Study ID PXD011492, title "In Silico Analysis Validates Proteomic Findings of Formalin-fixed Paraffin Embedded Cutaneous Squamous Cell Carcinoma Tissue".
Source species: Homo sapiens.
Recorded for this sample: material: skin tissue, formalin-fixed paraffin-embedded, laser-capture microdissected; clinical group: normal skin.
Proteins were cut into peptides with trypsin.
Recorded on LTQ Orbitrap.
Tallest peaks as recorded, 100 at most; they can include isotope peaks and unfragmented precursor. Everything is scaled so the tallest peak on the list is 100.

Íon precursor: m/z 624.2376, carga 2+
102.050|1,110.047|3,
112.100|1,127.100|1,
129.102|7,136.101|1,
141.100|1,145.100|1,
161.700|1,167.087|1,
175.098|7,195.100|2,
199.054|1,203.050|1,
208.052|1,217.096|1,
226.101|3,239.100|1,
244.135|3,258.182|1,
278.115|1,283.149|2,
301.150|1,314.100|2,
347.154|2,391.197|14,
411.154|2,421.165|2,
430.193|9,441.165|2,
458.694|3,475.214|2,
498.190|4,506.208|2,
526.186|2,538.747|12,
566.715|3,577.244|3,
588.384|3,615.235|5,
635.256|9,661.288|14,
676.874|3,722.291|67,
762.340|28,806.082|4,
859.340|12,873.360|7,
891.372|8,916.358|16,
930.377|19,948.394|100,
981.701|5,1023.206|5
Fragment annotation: y3+ +SER = 391.197 | y4+ +D = 506.208 | y5+ +E = 635.256 | y6+ +S = 722.291 | y7+ +H = 859.340 | y8+ +G = 916.358 | y8++ = 458.694 | y10++ +SE = 566.715 | b5+ = 526.186 | y7-H2O++ = 421.165 | b3-H2O+ = 314.100 | a5+ = 498.190 | precursor-H2O++ = 615.235
ID: DSEGHSEDSER
Conf.: 99%
Cleavages seen: 7 of 10 | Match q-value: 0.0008 | Protein match: Filaggrin (FLG, P20930) | Taxon: Homo sapiens | Neutral mass: 1246.461 Da
Likely interfering peptide: GDKGETGEQGDR (2+, m/z 624.77): b3+ = 301.150 | y6+ = 661.288 | y8+ = 891.372 | y9+ = 948.394